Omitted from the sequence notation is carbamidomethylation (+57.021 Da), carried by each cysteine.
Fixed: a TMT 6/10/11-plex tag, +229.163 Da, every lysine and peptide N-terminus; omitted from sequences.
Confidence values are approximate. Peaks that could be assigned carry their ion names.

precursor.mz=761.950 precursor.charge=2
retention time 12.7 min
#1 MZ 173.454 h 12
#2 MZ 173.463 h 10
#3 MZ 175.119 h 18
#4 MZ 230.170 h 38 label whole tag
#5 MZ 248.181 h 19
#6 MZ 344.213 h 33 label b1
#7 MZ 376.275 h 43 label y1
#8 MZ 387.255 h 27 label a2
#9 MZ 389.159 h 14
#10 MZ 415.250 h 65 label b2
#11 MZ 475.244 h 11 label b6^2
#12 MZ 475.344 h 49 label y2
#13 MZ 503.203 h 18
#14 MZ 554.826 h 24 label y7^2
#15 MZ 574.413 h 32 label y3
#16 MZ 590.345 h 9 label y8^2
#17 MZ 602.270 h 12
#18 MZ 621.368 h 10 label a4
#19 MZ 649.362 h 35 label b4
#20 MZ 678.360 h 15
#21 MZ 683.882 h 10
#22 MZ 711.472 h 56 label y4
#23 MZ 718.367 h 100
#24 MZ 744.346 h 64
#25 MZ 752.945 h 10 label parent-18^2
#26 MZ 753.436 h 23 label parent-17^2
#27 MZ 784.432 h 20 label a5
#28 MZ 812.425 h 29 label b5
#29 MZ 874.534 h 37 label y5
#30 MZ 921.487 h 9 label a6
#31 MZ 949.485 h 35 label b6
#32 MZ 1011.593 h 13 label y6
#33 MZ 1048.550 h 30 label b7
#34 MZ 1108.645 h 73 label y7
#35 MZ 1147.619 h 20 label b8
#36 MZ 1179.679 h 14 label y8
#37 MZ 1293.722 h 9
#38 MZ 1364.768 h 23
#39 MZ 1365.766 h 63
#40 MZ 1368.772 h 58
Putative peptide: NAPHYHVVK
Estimated confidence: firm, 99%
Chemical formula: C65[13C]8H113N17[15N]2O16
Theoretical neutral mass: 1521.8822 Da
Share of listed intensity explained: 63%
Protein: Armadillo repeat-containing protein 12 (ARMC12, Q5T9G4)
Position in protein: 263-271

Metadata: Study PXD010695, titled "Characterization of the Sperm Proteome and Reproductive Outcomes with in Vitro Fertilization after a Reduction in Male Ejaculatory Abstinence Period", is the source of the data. Sample organism: Homo sapiens. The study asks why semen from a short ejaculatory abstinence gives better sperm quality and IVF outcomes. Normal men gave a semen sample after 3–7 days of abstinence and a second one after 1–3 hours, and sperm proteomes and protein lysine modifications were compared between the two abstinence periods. Recorded for this sample: material: sperm from semen; clinical group: normal. Protein digestion was performed with trypsin. Instrument = Orbitrap Fusion; fragmentation = HCD.